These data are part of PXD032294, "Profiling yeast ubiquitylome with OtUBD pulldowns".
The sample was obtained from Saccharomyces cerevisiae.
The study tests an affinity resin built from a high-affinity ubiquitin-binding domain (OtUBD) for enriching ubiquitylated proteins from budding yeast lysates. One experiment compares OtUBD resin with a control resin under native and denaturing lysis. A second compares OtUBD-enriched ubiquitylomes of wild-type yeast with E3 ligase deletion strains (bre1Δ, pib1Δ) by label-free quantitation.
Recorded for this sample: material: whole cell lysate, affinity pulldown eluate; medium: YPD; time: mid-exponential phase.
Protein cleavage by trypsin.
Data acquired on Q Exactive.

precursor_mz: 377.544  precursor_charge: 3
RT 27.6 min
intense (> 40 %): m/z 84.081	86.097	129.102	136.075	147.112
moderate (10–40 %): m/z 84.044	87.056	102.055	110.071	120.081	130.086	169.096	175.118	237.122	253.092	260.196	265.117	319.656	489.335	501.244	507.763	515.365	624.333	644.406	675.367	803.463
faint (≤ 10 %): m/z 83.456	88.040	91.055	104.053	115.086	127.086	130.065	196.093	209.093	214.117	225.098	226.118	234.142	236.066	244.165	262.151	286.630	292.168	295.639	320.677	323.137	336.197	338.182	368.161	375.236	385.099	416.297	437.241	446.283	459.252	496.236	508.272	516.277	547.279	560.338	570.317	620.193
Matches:
* VNNKDNSVLK (99%)
Mods: none
Backbone bonds with an ion: 7 of 9
Source protein: Importin subunit beta-3 (PSE1, P32337)
Protein's organism: Saccharomyces cerevisiae
Measured neutral mass: 1129.610 Da
Ions assigned: Imm-K-17 84.081, Imm-L/I 86.097, Imm-N 87.056, Imm-D 88.040, y1-18 129.102, y1-17 130.086, y1 147.112, b2 214.117, y2 260.196, y6^2 338.182, y8^2 459.252, y9-17^2 507.763, y9^2 516.277, y5 560.338, y6 675.367, y7 803.463